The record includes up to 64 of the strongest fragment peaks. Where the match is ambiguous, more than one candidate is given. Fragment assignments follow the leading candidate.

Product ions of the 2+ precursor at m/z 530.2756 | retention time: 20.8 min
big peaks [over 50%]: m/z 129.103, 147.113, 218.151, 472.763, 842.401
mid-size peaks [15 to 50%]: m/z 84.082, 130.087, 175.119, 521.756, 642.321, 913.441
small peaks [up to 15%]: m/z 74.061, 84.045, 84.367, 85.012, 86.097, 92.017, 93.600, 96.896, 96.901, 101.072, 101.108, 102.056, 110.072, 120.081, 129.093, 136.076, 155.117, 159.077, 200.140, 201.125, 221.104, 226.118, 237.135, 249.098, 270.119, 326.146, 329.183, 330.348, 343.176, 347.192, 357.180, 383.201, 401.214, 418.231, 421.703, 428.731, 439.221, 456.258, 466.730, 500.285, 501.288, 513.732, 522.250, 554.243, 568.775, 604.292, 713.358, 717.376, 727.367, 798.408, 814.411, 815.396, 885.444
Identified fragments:
* 147.11 = y1 +K
* 218.15 = y2 +A
* 347.19 = y3 +E
* 418.23 = y4 +A
* 604.29 = y6 +GE
* 717.38 = y7 +I
* 472.76 = y9++ +AR
* 343.18 = b3 +DAR
* 456.26 = b4 +I
* 642.32 = b6 +GE
* 713.36 = b7 +A
* 357.18 = b7++
* 842.40 = b8 +E
* 421.70 = b8++
* 913.44 = b9 +A
* 129.10 = y1-H2O
* 130.09 = y1-NH3
* 200.14 = y2-H2O
* 201.13 = y2-NH3
* 329.18 = y3-H2O
* 428.73 = y8-NH3++
* 326.15 = b3-NH3
* 159.08 = a2
* 814.41 = a8
* 885.44 = a9
* 521.76 = prec-NH3++
* 84.05 = Imm-E-H2O
* 84.08 = Imm-K-NH3
* 86.10 = Imm-L/I
* 101.11 = Imm-K
* 102.06 = Imm-E
Ranking:
1. DARIGEAEAK | confident, 99%
PTMs: none; Chemical formula: C43H74N14O17; Neutral mass: 1058.537 Da; Residues whose order the peaks leave open: A2-R3, G5-E6

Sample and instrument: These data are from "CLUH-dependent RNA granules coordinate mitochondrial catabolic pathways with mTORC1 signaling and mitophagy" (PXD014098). Taxon: Mus musculus. The sample: material: primary hepatocytes; genotype: liver-specific Cluh knockout. The protein sample was treated with trypsin for digestion. Instrument: Q Exactive, HCD.